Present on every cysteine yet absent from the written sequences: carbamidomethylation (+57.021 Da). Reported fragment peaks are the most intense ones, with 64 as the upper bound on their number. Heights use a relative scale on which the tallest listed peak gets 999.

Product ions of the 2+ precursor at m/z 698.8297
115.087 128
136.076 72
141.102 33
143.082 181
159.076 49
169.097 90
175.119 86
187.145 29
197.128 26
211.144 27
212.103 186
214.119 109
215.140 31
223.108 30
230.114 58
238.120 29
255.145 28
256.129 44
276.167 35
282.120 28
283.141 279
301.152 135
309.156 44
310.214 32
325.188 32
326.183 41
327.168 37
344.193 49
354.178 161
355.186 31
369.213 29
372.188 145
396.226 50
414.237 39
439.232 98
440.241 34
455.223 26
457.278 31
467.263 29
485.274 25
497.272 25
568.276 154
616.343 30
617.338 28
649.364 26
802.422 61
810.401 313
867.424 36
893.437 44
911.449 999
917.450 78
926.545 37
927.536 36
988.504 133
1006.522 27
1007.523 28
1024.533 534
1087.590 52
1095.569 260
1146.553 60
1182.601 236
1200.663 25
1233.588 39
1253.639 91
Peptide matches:
1. YSGTADWEQIAR - 90%
Calculated mass: 1395.6419 Da
Error: +2.1 ppm
Cleavages seen: 6 of 11
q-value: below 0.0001
Order not fixed by the main ion series: G3-A5, E8-A11
Fragment ions:
175.119: y1
616.343: y5
802.422: y6
917.450: y7
1146.553: y10
1233.588: y11
223.108: a2
136.076: immonium Y

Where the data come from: The sample analysed here came from Mycobacterium tuberculosis H37Rv. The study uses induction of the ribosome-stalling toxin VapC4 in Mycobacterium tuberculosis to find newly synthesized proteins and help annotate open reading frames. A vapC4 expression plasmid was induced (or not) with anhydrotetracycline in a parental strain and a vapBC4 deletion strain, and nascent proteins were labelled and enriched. Digestion of the proteins employed trypsin. Measurements were performed with Orbitrap Eclipse as the instrument.